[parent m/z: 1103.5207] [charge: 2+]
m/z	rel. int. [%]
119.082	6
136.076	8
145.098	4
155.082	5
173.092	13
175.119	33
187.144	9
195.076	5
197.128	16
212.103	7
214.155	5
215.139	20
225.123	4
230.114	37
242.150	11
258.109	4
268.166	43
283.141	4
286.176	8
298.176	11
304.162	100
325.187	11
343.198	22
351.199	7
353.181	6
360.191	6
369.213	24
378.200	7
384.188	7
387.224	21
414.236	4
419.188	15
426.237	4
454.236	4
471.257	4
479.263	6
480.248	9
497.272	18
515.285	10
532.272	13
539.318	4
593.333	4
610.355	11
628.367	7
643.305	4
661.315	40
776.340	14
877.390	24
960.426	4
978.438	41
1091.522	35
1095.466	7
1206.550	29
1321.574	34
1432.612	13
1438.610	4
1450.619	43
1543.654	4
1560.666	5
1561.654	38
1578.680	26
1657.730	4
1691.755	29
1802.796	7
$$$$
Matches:
1. ATITQLQEDDLTTDELDER	99%
Modifications: none
Share of listed intensity explained: 88%
Cleavages seen: 17 of 18
Protein: Nipped-B protein (LOC118267316, A0A9R0E5C2)
Taxon: Spodoptera frugiperda
Order not shown by the fragments: A1-T2
Labelled peaks: 304.162 (y2); 268.166 (b3-H2O); 1450.619 (y12); 978.438 (y8); 661.315 (y5); 1561.654 (y13-NH3); 230.114 (int(TQ)); 1091.522 (y9); 1321.574 (y11); 175.119 (y1); 1206.550 (y10); 1691.755 (y14); 1578.680 (y13); 369.213 (b4-H2O); 877.390 (y7); 343.198 (int(ITQ)); 387.224 (b4); 215.139 (int(TI)); 497.272 (b5-H2O); 197.128 (int(TI-H2O)); 419.188 (y3); 776.340 (y6); 1432.612 (y12-H2O); 173.092 (b2); 532.272 (y4); 242.150 (int(QL)); 325.187 (int(ITQ-H2O)); 610.355 (b6-H2O); 515.285 (b5); 187.144 (int(TI-CO)); 286.176 (b3); 628.367 (b6); 1802.796 (y15-NH3); 212.103 (int(TQ-H2O)); 214.155 (int(QL-CO)); 1560.666 (y13-H2O); 155.082 (b2-H2O); 643.305 (y5-H2O); 471.257 (int(TQLQ)); 258.109 (int(QE)); 1657.730 (b15-NH3); 145.098 (a2); 960.426 (y8-H2O)

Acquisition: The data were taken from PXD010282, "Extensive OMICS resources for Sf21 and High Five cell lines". Species in the dataset: Spodoptera frugiperda and Trichoplusia ni. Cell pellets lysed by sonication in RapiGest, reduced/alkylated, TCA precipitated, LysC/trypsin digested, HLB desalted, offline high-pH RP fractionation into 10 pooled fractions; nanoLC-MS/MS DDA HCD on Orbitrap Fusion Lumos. Recorded for this sample: strain: Sf21; material: cells; extract: tryptic peptides, high pH reversed-phase prefractionated; method: MaxQuant Andromeda peak list, HCD FTMS. The protein sample was treated with trypsin for digestion. Fragments with a clear isotope pattern were recalculated as singly charged ions.